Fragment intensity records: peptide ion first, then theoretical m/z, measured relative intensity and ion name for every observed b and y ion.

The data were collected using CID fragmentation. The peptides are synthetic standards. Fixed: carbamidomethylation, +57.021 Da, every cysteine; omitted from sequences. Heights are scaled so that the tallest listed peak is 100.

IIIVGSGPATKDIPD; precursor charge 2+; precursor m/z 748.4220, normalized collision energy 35
231.098	23 y_2
576.835	5 b_12^2
583.381	1 b_6
587.304	2 y_5
633.377	8 b_13^2
635.338	1 y_13^2
640.403	1 b_7
681.903	3 b_14^2
856.441	3 y_8
913.463	2 y_9
1057.516	3 y_11
1152.662	4 b_12
1265.746	100 b_13

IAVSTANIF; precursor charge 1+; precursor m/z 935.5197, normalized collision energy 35
543.314	5 b_6
565.298	9 y_5
652.330	5 y_6
657.357	15 b_7
751.398	5 y_7
770.441	100 b_8

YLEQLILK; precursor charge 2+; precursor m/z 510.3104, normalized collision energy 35
147.113	2 y_1
260.197	7 y_2
277.155	27 b_2
372.237	1 y_6^2
373.281	6 y_3
406.197	13 b_3
428.779	5 y_7^2
486.365	5 y_4
534.256	2 b_4
614.424	15 y_5
647.340	4 b_5
743.466	100 y_6
760.424	10 b_6
856.550	8 y_7
873.508	7 b_7